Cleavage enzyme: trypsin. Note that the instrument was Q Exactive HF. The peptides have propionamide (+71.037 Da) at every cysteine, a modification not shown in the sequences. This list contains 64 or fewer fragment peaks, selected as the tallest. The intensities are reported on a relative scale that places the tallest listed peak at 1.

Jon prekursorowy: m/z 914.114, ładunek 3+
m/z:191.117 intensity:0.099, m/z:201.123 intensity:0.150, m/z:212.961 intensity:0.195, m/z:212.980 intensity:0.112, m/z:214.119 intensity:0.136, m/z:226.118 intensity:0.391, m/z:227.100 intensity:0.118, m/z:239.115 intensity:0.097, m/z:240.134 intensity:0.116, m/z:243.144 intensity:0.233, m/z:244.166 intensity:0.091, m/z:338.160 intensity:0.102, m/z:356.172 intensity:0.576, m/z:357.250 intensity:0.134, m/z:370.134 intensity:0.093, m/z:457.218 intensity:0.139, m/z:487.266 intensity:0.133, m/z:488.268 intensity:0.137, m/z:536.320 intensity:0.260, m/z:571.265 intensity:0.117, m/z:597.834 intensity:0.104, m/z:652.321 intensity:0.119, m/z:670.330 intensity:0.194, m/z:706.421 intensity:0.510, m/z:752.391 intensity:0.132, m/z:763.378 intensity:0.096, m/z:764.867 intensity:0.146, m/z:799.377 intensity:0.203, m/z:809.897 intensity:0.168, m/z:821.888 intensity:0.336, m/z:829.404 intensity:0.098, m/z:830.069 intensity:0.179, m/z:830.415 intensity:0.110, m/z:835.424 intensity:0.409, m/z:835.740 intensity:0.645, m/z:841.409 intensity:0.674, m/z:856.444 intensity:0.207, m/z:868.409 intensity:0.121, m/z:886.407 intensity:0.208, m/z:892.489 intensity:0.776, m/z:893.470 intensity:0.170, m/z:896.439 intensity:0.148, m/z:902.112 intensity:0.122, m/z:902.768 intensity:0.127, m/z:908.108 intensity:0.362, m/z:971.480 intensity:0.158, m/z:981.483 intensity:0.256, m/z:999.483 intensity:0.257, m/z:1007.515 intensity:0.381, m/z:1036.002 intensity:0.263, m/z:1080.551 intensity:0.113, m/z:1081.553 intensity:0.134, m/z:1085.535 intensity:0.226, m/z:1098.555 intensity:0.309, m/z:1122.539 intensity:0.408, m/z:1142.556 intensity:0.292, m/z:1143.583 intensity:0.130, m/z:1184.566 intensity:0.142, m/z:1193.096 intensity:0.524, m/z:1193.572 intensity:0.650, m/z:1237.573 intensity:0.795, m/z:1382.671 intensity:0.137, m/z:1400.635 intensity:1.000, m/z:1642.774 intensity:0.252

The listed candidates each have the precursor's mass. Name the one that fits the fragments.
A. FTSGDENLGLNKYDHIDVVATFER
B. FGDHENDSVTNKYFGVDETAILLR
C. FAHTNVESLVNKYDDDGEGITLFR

Option C: FAHTNVESLVNKYDDDGEGITLFR.

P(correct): 99%
Fragment matches: [(191.117, "a(2)"), (201.123, "int(SL)"), (214.119, "int(NV)"), (239.115, "int(HT)"), (243.144, "int(NK)"), (338.160, "b(3)-H2O"), (356.172, "b(3)"), (457.218, "b(4)"), (536.320, "y(4)"), (571.265, "b(5)"), (652.321, "b(6)-H2O"), (670.330, "b(6)"), (706.421, "y(6)"), (752.391, "b(13)^2+"), (764.867, "y(13)^2+"), (799.377, "b(7)"), (809.897, "b(14)^2+"), (821.888, "y(14)^2+"), (841.409, "y(22)^3+"), (886.407, "b(8)"), (892.489, "y(8)"), (908.108, "prec-H2O^3+"), (971.480, "y(17)^2+"), (981.483, "b(9)-H2O"), (999.483, "b(9)"), (1007.515, "y(9)"), (1036.002, "y(18)^2+"), (1080.551, "b(10)-H2O"), (1081.553, "b(10)-H2O iso1"), (1085.535, "y(19)^2+"), (1098.555, "b(10)"), (1122.539, "y(10)"), (1142.556, "y(20)^2+"), (1184.566, "y(21)-NH3^2+"), (1193.096, "y(21)^2+"), (1237.573, "y(11)"), (1400.635, "y(12)"), (1642.774, "y(14)")]